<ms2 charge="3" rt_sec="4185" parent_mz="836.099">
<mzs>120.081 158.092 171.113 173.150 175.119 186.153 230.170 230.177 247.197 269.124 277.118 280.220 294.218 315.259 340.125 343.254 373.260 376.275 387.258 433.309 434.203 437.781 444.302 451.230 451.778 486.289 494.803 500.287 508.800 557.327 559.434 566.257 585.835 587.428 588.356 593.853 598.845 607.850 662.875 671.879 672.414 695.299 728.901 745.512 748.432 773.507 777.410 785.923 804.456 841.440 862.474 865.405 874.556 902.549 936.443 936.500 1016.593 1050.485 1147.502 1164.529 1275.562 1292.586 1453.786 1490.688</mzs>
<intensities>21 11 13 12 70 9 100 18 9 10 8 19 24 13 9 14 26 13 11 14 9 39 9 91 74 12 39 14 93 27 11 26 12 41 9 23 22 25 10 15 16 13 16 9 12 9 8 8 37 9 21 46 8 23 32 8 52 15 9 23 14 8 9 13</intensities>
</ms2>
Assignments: 175.119 -> y1 | 451.230 -> y3 | 566.257 -> y4 | 695.299 -> y5 | 865.405 -> y7 | 936.443 -> y8 | 1050.485 -> y9 | 1164.529 -> y10 | 1292.586 -> y11 | 1490.688 -> y13 | 587.428 -> b1 | 294.218 -> b1++ | 773.507 -> b2 | 387.258 -> b2++ | 902.549 -> b3 | 451.778 -> b3++ | 1016.593 -> b4 | 508.800 -> b4++ | 557.327 -> b5++ | 607.850 -> b6++ | 671.879 -> b7++ | 728.901 -> b8++ | 785.923 -> b9++ | 158.092 -> y1-NH3 | 434.203 -> y3-NH3 | 1147.502 -> y10-NH3 | 1275.562 -> y11-NH3 | 500.287 -> b4-NH3++ | 598.845 -> b6-H2O++ | 662.875 -> b7-H2O++ | 777.410 -> b9-NH3++ | 841.440 -> b11-NH3++ | 559.434 -> a1 | 745.512 -> a2 | 874.556 -> a3 | 171.113 -> int. GL | 277.118 -> int. FE | 120.081 -> immonium F | 230.170 -> tag ion
Matches:
1) (tmt)-K(tmt)WENPTQNNAGLEDFER (high, 99%)
Theoretical neutral mass: 2505.2654 Da | Backbone bonds with an ion: 14 of 16 | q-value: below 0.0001 | Protein: cAMP-dependent protein kinase catalytic subunit beta (PRKACB, P22694) | Position in protein: 30-46 | Protein's organism: Homo sapiens | Precursor neutral mass: 2505.275 Da | Residues the ladder does not order: G11-L12, F15-E16

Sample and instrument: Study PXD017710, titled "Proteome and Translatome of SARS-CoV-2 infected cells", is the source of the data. Sample: Homo sapiens. Sample details: run type: fraction series; material: cells; fraction: 4. Enzyme: trypsin. Instrument used: Q Exactive HF. Fragmentation used: HCD.